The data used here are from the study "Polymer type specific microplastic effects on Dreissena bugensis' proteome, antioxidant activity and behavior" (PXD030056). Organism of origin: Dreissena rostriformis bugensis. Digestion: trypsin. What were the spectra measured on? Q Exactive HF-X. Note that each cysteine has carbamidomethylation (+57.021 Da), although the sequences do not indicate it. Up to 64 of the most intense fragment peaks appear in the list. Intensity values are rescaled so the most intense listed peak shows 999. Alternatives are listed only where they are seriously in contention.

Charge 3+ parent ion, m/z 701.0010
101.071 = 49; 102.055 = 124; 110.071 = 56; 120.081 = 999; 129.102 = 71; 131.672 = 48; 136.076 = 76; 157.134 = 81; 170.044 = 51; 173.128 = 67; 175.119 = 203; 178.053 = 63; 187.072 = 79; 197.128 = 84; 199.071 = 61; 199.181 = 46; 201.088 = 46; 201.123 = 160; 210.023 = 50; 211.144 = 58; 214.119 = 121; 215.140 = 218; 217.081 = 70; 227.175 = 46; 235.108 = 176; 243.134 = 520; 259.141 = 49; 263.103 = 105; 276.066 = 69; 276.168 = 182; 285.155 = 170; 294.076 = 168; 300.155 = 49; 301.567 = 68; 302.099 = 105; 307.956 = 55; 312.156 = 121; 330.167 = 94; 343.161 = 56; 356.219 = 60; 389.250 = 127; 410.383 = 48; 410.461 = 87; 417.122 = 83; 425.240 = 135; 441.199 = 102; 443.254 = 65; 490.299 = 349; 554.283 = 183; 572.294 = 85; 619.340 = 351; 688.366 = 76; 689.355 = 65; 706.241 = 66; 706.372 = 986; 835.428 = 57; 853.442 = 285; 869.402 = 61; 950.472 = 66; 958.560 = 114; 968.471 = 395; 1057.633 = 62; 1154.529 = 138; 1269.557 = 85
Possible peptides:
  IEIESLFDGEDFSETLTR - 98%
Formula: C92H141N21O35 | Theoretical neutral mass: 2099.9899 Da | Bond coverage: 13 of 17 | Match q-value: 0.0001 | Protein: Uncharacterized protein (DPMN_156142, A0A9D4FP92) | Precursor neutral mass: 2099.981 Da
Peaks accounted for:
101.071 = 49 "?"; 102.055 = 124 "imm. E"; 110.071 = 56 "?"; 120.081 = 999 "imm. F"; 129.102 = 71 "?"; 131.672 = 48 "?"; 136.076 = 76 "?"; 157.134 = 81 "?"; 170.044 = 51 "?"; 173.128 = 67 "internal-SL-CO"; 175.119 = 203 "y1"; 178.053 = 63 "?"; 187.072 = 79 "internal-GE"; 197.128 = 84 "?"; 199.071 = 61 "internal-ES-H2O"; 199.181 = 46 "?"; 201.088 = 46 "?"; 201.123 = 160 "internal-SL"; 210.023 = 50 "?"; 211.144 = 58 "?"; 214.119 = 121 "?"; 215.140 = 218 "a2"; 217.081 = 70 "internal-ES"; 227.175 = 46 "?"; 235.108 = 176 "internal-FS"; 243.134 = 520 "b2"; 259.141 = 49 "y2-NH3"; 263.103 = 105 "internal-FD"; 276.066 = 69 "?"; 276.168 = 182 "y2"; 285.155 = 170 "?"; 294.076 = 168 "?"; 300.155 = 49 "?"; 301.567 = 68 "?"; 302.099 = 105 "internal-DGE"; 307.956 = 55 "?"; 312.156 = 121 "internal-IES-H2O"; 330.167 = 94 "internal-IES"; 343.161 = 56 "?"; 356.219 = 60 "b3"; 389.250 = 127 "y3"; 410.383 = 48 "?"; 410.461 = 87 "?"; 417.122 = 83 "internal-DGED"; 425.240 = 135 "?"; 441.199 = 102 "?"; 443.254 = 65 "internal-IESL"; 490.299 = 349 "y4"; 554.283 = 183 "b5-H2O"; 572.294 = 85 "b5"; 619.340 = 351 "y5"; 688.366 = 76 "y6-H2O"; 689.355 = 65 "y6-NH3"; 706.241 = 66 "?"; 706.372 = 986 "y6"; 835.428 = 57 "y7-H2O"; 853.442 = 285 "y7"; 869.402 = 61 "?"; 950.472 = 66 "y8-H2O"; 958.560 = 114 "?"; 968.471 = 395 "y8"; 1057.633 = 62 "?"; 1154.529 = 138 "y10"; 1269.557 = 85 "y11"